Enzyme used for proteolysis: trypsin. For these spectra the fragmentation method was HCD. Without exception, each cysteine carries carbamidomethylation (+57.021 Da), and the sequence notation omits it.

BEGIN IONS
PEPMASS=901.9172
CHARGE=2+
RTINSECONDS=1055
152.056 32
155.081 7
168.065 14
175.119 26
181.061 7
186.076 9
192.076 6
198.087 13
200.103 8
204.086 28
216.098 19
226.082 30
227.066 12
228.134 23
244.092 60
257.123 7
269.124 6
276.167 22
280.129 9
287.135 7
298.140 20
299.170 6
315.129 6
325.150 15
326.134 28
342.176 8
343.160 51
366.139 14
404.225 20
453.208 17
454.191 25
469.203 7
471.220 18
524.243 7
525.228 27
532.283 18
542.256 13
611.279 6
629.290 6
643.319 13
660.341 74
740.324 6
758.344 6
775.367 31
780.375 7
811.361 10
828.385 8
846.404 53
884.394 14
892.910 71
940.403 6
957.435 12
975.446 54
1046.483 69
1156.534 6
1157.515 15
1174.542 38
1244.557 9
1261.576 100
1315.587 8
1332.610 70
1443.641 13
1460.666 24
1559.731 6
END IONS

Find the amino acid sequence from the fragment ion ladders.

The precursor at m/z 901.9172 with charge 2+ has a neutral mass of 1801.820 Da.

y-ion series, C-terminus onward, starting at 19.018 (water plus a proton):
y1 175.119: +156.101 = R
y2 276.167: +101.048 = T
y3 404.225: +128.058 = Q
y4 532.283: +128.058 = Q
y5 660.341: +128.058 = Q
y6 775.367: +115.026 = D
y7 846.404: +71.037 = A
y8 975.446: +129.042 = E
y9 1046.483: +71.037 = A
y10 1174.542: +128.059 = Q
y11 1261.576: +87.034 = S
y12 1332.610: +71.034 = A
y13 1460.666: +128.056 = Q
y14 1559.731: +99.065 = V
Subtracting the last y ion from MH+: 243.10 = tentatively D + Q, or E + N, or G + W, order unknown

b ladder, read from the N-terminal end, beginning with a proton (1.007):
b2 244.092: +243.085 = tentatively D + Q, or E + N, or G + W, order unknown
b3 343.160: +99.068 = V
b4 471.220: +128.060 = Q
b5 542.256: +71.036 = A
b6 629.290: +87.034 = S
b8 828.385: +199.095 = tentatively A + Q, order unknown

Putting the steps together: (243.085 Da)VQASQAEADQQQTR. This is not a full sequence.

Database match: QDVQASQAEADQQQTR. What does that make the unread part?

QD weighs 243.086, for the gap of 243.085.
Its calculated mass is 1801.819 Da, and the precursor gives 1801.820.

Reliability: firm
Fragment annotation: y1 175.119, y2 276.167, y3 404.225, y4 532.283, y5 660.341, y6 775.367, y7 846.404, y8 975.446, y9 1046.483, y10 1174.542, y11 1261.576, y12 1332.610, y13 1460.666, y14 1559.731, y14 2+ 780.375, b2 244.092, b3 343.160, b4 471.220, b5 542.256, b6 629.290, b8 828.385, y5-NH3 643.319, y6-NH3 758.344, y10-H2O 1156.534, y10-NH3 1157.515, y11-NH3 1244.557, y12-NH3 1315.587, y13-NH3 1443.641, b2-H2O 226.082, b2-NH3 227.066, b3-H2O 325.150, b3-NH3 326.134, b4-H2O 453.208, b4-NH3 454.191, b5-H2O 524.243, b5-NH3 525.228, b6-H2O 611.279, b7-NH3 740.324, b8-NH3 811.361, b9-NH3 940.403, a2 216.098, precursor-H2O 2+ 892.910, int(QA) 200.103, int(VQ) 228.134, int(QQ) 257.123, int(QAS-H2O) 269.124, int(QAS) 287.135, int(VQA) 299.170, int(ADQ) 315.129